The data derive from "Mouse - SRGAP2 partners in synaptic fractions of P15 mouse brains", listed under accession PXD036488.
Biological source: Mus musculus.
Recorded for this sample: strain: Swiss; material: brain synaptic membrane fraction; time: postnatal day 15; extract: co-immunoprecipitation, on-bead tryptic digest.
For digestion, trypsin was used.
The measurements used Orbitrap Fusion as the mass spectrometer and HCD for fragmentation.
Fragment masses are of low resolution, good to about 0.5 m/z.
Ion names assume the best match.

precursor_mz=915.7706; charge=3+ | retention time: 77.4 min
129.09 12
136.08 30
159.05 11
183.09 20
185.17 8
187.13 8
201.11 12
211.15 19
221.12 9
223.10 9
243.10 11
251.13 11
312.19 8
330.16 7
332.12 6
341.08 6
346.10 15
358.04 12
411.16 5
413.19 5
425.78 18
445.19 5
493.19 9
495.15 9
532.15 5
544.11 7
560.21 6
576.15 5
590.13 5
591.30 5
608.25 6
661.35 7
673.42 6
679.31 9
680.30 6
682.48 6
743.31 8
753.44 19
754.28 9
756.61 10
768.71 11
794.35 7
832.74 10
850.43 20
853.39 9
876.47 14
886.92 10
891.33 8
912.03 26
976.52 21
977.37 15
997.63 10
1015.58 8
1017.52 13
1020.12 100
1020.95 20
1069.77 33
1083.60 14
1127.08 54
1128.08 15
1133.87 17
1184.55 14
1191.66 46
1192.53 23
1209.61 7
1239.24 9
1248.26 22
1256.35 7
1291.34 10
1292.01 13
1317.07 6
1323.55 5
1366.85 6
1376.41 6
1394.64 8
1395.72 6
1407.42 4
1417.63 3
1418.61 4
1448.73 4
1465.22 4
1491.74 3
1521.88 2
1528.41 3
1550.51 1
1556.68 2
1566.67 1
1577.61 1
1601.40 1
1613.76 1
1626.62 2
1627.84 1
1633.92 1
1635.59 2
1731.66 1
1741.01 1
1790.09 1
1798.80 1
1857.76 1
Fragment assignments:
mz,ion
768.71,y14²⁺
876.47,y16²⁺
912.03,y17²⁺
1020.12,y19²⁺
1069.77,y20²⁺
1127.08,y21²⁺
1191.66,y22²⁺
1248.26,y23²⁺
1292.01,y24²⁺
251.13,b2
493.19,b4
608.25,b5
794.35,b7
332.12,y3-NH3
445.19,y4-NH3
591.30,y5-H2O
1239.24,y23-H2O²⁺
346.10,b3-H2O
590.13,b5-H2O
223.10,a2
679.31,a6
832.74,y23³⁺ or y15²⁺
976.52,y18²⁺ or b9-H2O
136.08,imm(Y)
Match: YSLEDVSEASEQSNRDAALAFLSSR
Estimated probability: 0.99
Modifications: none | Chemical formula: C115H181N33O45 | Precursor mass error: +0.4 ppm | Bond coverage: 10 of 24 | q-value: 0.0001 | Source protein: U5 small nuclear ribonucleoprotein TSSC4 (Tssc4, Q9JHE7) | Location: 162-186 | Protein's organism: Mus musculus | Order not shown by the fragments: S10-E11, Q12-R25